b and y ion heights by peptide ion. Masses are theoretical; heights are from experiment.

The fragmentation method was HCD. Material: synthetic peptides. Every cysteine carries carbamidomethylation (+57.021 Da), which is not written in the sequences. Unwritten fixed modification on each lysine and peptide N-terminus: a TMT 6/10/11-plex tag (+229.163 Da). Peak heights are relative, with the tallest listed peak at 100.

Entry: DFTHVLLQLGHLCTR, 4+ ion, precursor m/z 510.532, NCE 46
593.313/100 [b3] 365.690/79 [b4++] 549.281/77 [y4] 345.197/69 [b1] 492.266/55 [b2] 415.224/35 [b5++] 743.362/35 [y6] 436.197/34 [y3]
730.372/28 [b4] 175.119/25 [y1] 343.674/22 [y5++] 856.446/19 [y7] 686.340/15 [y5] 471.766/13 [b6++] 276.167/11 [y2] 984.504/7 [y8]
829.441/5 [b5] 372.185/4 [y6++] 1097.588/3 [y9] 428.727/2 [y7++] 528.308/2 [b7++] 942.525/2 [b6] 1210.672/1 [y10]

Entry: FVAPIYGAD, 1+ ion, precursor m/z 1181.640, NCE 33
547.344/100 [b3] 476.307/76 [b2] 377.239/50 [b1] 757.481/28 [b5] 635.304/14 [y6] 644.397/14 [b4] 920.544/13 [b6] 425.167/11 [y4]
977.566/10 [b7] 1048.603/7 [b8] 706.341/4 [y7] 205.082/3 [y2]

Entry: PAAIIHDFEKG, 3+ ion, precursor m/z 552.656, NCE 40
582.381/100 [b4] 469.297/89 [b3] 695.465/45 [b5] 824.435/40 [y5] 709.408/39 [y4] 433.297/24 [y2] 562.340/20 [y3] 398.260/16 [b2]
474.279/13 [b7++] 481.251/13 [y6++] 961.494/10 [y6] 947.551/4 [b7] 416.766/3 [b6++] 612.335/3 [b9++] 1074.578/3 [y7]

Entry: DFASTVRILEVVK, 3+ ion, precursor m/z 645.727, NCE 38
376.276/100 [y1] 795.993/92 [y12++] 681.385/85 [b10++] 345.197/81 [b1] 475.344/80 [y2] 574.413/61 [y3] 751.382/55 [b5] 503.780/53 [b7++]
703.455/52 [y4] 816.539/45 [y5] 650.335/36 [b4] 929.623/36 [y6] 730.919/32 [b11++] 492.266/28 [b2] 563.303/22 [b3] 850.451/19 [b6]
686.940/17 [y10++] 722.458/16 [y11++] 1361.763/13 [b10] 643.424/11 [y9++]

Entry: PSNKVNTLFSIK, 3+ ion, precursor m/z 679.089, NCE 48
376.276/100 [y1] 549.837/48 [b6++] 576.392/48 [y3] 600.361/39 [b7++] 723.460/31 [y4] 443.282/30 [b4++] 489.360/30 [y2] 528.298/27 [b3]
414.255/16 [b2] 492.816/14 [b5++] 656.903/14 [b8++] 730.437/13 [b9++] 836.544/8 [y5] 885.556/7 [b4] 1051.635/7 [y7] 937.592/6 [y6]
830.495/5 [b11++] 1098.667/5 [b6] 327.223/3 [b1]

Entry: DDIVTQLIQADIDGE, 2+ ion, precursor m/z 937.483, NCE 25
1127.651/100 [b8] 1014.567/68 [b7] 672.377/55 [b4] 901.483/47 [b6] 747.316/40 [y7] 1255.710/29 [b9] 320.109/23 [y3] 619.257/21 [y6]
548.220/18 [y5] 773.424/16 [b5] 433.193/15 [y4] 1326.747/15 [b10] 573.308/14 [b3] 860.400/13 [y8] 1441.774/8 [b11] 205.082/5 [y2]
460.224/5 [b2] 973.484/5 [y9] 148.060/4 [y1] 1202.590/4 [y11] 345.197/2 [b1] 1101.542/2 [y10]

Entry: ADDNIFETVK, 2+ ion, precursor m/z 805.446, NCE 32
531.261/100 [b3] 376.276/73 [y1] 1079.630/54 [y7] 852.503/53 [y5] 576.392/49 [y3] 416.234/45 [b2] 758.388/45 [b5] 1034.499/40 [b7]
645.304/39 [b4] 705.434/28 [y4] 905.457/28 [b6] 1135.547/27 [b8] 475.344/26 [y2] 1194.657/24 [y8] 301.207/21 [b1] 1234.615/19 [b9]
1309.684/15 [y9] 965.587/12 [y6]

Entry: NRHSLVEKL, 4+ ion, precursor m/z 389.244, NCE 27
474.958/100 [b8+++] 419.248/56 [b5++] 468.782/44 [b6++] 489.360/27 [y2] 362.706/20 [b4++] 132.102/15 [y1] 533.304/15 [b7++] 618.402/10 [y3]
355.872/7 [b7+++] 319.190/2 [b3++]

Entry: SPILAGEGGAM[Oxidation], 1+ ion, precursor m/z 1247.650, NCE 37
527.339/100 [b3] 640.423/95 [b4] 317.202/76 [b1] 711.460/49 [b5] 768.482/25 [b6] 897.524/23 [b7] 1011.567/18 [b9] 954.546/13 [b8]
166.053/9 [y1] 414.255/9 [b2] 1082.604/7 [b10] 237.090/4 [y2] 351.133/3 [y4] 294.112/2 [y3]

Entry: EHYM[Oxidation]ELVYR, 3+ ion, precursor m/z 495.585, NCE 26
496.272/100 [b2] 175.119/59 [y1] 679.377/13 [y5] 330.171/12 [b3++] 403.689/10 [b4++] 468.210/9 [b5++] 437.251/8 [y3] 550.335/8 [y4]
524.752/6 [b6++] 826.413/6 [y6] 248.639/4 [b2++] 359.213/4 [b1] 659.335/4 [b3] 338.182/3 [y2] 989.476/2 [y7] 413.710/1 [y6++]

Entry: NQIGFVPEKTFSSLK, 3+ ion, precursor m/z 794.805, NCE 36
747.950/100 [y9++] 789.446/86 [b5] 472.272/55 [b2] 888.514/55 [b6] 376.276/45 [y1] 899.529/41 [y12++] 585.356/32 [b3] 634.903/32 [y7++]
1494.893/32 [y9] 344.213/27 [b1] 642.377/23 [b4] 911.540/23 [y6] 956.071/23 [y13++] 663.424/18 [y4] 736.437/18 [b9++] 797.484/18 [y10++]
810.492/18 [y5] 860.495/18 [b11++] 576.392/14 [y3] 786.961/14 [b10++] 947.527/14 [b13++] 489.360/9 [y2] 1004.069/9 [b14++] 1020.101/9 [y14++]
904.011/5 [b12++]

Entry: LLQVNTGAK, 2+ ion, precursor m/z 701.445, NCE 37
343.254/100 [b1] 584.397/91 [b3] 456.338/66 [b2] 719.425/61 [y5] 818.493/43 [y6] 376.276/39 [y1] 504.334/39 [y3] 605.382/33 [y4]
1059.636/33 [y8] 683.465/31 [b4] 946.552/29 [y7] 797.508/24 [b5] 447.313/14 [y2] 955.577/11 [b7] 898.556/10 [b6] 1026.615/10 [b8]

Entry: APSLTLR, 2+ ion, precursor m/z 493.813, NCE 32
686.420/100 [y6] 175.119/96 [y1] 301.207/82 [b1] 699.424/75 [b5] 598.376/43 [b4] 485.292/29 [b3] 812.508/29 [b6] 288.203/7 [y2]
343.713/4 [y6++] 589.367/4 [y5]